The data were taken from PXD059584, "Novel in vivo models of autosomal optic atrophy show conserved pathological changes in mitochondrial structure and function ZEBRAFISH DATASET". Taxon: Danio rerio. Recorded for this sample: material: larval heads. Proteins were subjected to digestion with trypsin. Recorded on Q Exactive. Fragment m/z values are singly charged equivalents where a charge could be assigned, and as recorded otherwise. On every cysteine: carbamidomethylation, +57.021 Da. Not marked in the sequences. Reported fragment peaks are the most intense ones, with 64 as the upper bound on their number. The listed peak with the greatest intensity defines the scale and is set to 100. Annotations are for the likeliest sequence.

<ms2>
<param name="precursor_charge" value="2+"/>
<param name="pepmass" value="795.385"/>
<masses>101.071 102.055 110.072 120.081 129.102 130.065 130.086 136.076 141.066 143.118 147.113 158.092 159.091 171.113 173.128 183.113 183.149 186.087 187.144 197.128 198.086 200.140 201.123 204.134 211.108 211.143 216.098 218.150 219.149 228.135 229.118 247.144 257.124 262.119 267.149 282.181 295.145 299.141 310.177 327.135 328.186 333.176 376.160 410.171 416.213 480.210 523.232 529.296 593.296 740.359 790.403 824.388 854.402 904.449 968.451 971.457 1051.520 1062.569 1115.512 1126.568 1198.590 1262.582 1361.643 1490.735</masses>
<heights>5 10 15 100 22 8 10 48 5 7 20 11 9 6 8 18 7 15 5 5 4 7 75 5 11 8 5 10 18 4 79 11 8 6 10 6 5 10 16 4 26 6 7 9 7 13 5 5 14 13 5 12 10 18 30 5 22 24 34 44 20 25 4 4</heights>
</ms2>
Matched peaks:
m/z 147.113: y1
m/z 218.150: y2
m/z 333.176: y3
m/z 480.210: y4
m/z 593.296: y5
m/z 740.359: y6
m/z 854.402: y7
m/z 968.451: y8
m/z 1115.512: y9
m/z 1262.582: y10
m/z 1361.643: y11
m/z 229.118: b2
m/z 328.186: b3
m/z 129.102: y1-H2O
m/z 130.086: y1-NH3
m/z 200.140: y2-H2O
m/z 416.213: y4-CH4SO
m/z 529.296: y5-CH4SO
m/z 790.403: y7-CH4SO
m/z 904.449: y8-CH4SO
m/z 1051.520: y9-CH4SO
m/z 1198.590: y10-CH4SO
m/z 211.108: b2-H2O
m/z 310.177: b3-H2O
m/z 102.055: a1
m/z 201.123: a2
m/z 219.149: internal VF-CO
m/z 247.144: internal VF
m/z 262.119: internal FN
m/z 267.149: internal FF-CO
m/z 295.145: internal FF
m/z 376.160: internal FNN
m/z 523.232: internal FFNN
m/z 120.081: imm. F
Match: EVVFFNNFLM[+15.9949]DAK (99%)
Mods: oxidation on M10
Backbone bonds with an ion: 11 of 12
Source protein: Serrate RNA effector molecule homolog (srrt, Q66I22)
Protein's organism: Danio rerio
Order not fixed by the main ion series: E1-V2